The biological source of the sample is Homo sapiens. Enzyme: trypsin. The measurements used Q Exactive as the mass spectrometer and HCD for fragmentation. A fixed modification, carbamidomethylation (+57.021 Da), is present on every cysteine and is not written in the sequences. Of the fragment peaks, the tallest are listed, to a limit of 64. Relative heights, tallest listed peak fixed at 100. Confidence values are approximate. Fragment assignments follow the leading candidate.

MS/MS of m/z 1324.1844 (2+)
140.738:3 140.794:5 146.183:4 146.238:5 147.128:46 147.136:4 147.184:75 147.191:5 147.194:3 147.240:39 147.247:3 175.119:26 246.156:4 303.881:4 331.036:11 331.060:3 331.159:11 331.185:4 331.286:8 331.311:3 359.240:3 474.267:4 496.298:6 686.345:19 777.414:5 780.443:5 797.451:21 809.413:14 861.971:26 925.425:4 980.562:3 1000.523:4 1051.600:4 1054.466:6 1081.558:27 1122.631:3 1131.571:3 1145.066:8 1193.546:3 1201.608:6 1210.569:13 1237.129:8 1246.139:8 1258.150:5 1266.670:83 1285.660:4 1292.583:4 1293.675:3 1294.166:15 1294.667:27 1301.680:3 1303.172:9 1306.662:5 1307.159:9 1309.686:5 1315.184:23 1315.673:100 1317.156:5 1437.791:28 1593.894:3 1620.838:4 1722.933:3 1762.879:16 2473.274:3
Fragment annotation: 175.119 = y1 | 246.156 = y2 | 359.240 = y3 | 496.298 = y4 | 780.443 = y7 | 797.451 = y15(2+) | 861.971 = y16(2+) | 925.425 = b7 | 980.562 = y9 | 1051.600 = y10 | 1054.466 = b8 | 1081.558 = y19(2+) | 1122.631 = y11 | 1145.066 = b20(2+) | 1193.546 = b9-NH3 | 1201.608 = b21(2+) | 1210.569 = b9 | 1237.129 = b22(2+) | 1258.150 = y22-NH3(2+) | 1266.670 = y22(2+) | 1315.184 = prec-H2O(2+) | 1315.673 = prec-NH3(2+) | 1437.791 = y14 | 1593.894 = y15 | 1722.933 = y16
Top candidate: DKLEYFEERPFAAASIGQVHLAR (prob. 0.99)
Modifications: none | Molecular formula: C120H183N33O35 | Mass error: -0.4 ppm | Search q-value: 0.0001 | From protein: Atypical kinase COQ8A, mitochondrial (COQ8A, Q8NI60) | Protein's organism: Homo sapiens | Observed mass: 2646.354 Da | Residues the ladder does not order: K2-E4, Y5-E7, P10-A12, S15-I16, G17-V19